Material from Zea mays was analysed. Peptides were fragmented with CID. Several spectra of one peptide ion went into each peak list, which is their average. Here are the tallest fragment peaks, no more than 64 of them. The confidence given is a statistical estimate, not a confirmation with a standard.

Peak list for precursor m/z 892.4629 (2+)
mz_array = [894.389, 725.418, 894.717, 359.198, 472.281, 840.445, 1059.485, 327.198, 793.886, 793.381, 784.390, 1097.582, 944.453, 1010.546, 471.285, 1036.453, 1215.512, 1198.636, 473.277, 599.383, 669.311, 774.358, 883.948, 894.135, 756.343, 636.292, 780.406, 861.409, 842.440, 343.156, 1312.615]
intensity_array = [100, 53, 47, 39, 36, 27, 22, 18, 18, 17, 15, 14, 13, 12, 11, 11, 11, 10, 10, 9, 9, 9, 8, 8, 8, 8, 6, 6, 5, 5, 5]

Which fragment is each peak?
359.20 [y3], 472.28 [y4], 725.42 [y7], 840.45 [y8], 1010.55 [y10], 1097.58 [y11], 1198.64 [y12], 793.38 [y16(2+)], 327.20 [b3], 774.36 [b8], 944.45 [b10], 1059.49 [b11], 1312.62 [b14], 669.31 [b7-18], 756.34 [b8-18], 343.16 [VQD internal], 473.28 [y4 isotope], 793.89 [y16(2+) isotope]

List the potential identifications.
VVQDGSTSGLDPGVLPSR
Match confidence: 99%

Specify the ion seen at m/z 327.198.
The ion b3 gives the peak at m/z 327.198; it corresponds to the first 3 residues (VVQ), charge 1+.